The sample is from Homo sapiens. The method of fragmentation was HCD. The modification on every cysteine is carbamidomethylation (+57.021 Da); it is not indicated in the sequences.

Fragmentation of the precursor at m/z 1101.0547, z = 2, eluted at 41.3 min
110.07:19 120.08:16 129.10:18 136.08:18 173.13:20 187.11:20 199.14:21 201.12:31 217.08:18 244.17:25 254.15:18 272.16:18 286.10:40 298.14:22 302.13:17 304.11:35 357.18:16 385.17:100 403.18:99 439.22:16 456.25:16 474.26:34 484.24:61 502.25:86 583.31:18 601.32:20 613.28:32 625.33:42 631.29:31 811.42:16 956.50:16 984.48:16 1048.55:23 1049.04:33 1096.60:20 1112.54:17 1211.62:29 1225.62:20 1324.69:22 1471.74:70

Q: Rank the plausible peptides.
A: VSDTVVEPYN[Deamidated]ATLSVHQLVE (confidence 99%)

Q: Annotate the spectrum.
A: imm(H) = 110.07, imm(Y) = 136.08, TV-CO internal = 173.13, b2 = 187.11, VV internal = 199.14, TV internal = 201.12, DT internal = 217.08, SDT-H2O internal = 286.10, b3 = 302.13, SDT internal = 304.11, b4-H2O = 385.17, b4 = 403.18, a5 = 474.26, b5-H2O = 484.24, b5 = 502.25, b6-H2O = 583.31, b6 = 601.32, y5 = 625.33, y7 = 811.42, y10 = 1096.60, y11 = 1211.62, y13 = 1471.74

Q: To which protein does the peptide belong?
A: Tubulin beta-4A chain (TUBB4A, P04350), residues 175 to 194; the same sequence is also encoded elsewhere (other genes: 5).

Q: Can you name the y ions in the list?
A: y5, y7, y10, y11 and y13.

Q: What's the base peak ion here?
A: The ion observed at m/z 385.17 is b4-H2O. It represents the first 4 residues (VSDT), charge 1+ after loss of water.

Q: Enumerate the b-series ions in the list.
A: b2, b3, b4, b5 and b6.